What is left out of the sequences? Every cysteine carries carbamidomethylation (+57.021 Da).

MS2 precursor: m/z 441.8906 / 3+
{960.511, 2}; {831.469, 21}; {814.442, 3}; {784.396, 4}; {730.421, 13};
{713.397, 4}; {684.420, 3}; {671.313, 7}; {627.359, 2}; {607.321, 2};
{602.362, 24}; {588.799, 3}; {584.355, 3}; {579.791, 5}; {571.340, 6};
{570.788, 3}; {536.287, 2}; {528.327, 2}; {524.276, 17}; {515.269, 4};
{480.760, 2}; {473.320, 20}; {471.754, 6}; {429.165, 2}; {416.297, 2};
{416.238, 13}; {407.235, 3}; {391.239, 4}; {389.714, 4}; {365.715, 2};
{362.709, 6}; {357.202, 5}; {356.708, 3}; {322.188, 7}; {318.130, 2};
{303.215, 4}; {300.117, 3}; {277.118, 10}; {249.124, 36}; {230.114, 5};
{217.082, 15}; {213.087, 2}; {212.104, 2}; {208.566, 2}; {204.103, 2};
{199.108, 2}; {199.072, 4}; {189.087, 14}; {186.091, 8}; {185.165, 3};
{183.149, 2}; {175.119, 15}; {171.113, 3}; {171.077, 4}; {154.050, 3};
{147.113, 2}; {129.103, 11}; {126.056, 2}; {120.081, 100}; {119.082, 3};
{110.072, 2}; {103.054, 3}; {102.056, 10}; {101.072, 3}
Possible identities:
- FESETQEGLKR (99%)
PTMs: none
Molecular formula: C56H90N16O21
Mass error: +2.5 ppm
Share of listed intensity explained: 79%
Bonds covered: 10 of 10
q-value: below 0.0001
Order not fixed by the main ion series: none
Peak identities:
101.072 immonium Q
102.056 immonium E
120.081 immonium F
171.113 int(GL)
175.119 y1+
189.087 int(ES-CO)
199.072 int(ES-H2O)
212.104 int(TQ-H2O)
217.082 int(ES)
230.114 int(TQ)
249.124 a2+
277.118 b2+
300.117 int(SET-H2O)
303.215 y2+
318.130 int(SET)
356.708 y6-H2O++
357.202 y6-NH3++
365.715 y6++
407.235 y7-H2O++
416.238 y7++
416.297 y3+
471.754 y8-H2O++
473.320 y4+
480.760 y8++
515.269 y9-H2O++
524.276 y9++
579.791 y10-H2O++
584.355 y5-H2O+
588.799 y10++
602.362 y5+
713.397 y6-NH3+
730.421 y6+
814.442 y7-NH3+
831.469 y7+
960.511 y8+

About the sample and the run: The sample was taken from Burkholderia sp. H5.7(2011). Sample conditions: strain: SRS-46; genome: SAMN08567954; material: cells; treatment: untreated (no uranium); dose: 0 µM uranium; time: 1 day; medium: 4 M medium with 0.04% yeast extract. Protein digestion was performed with trypsin. Analysis was carried out on Q Exactive.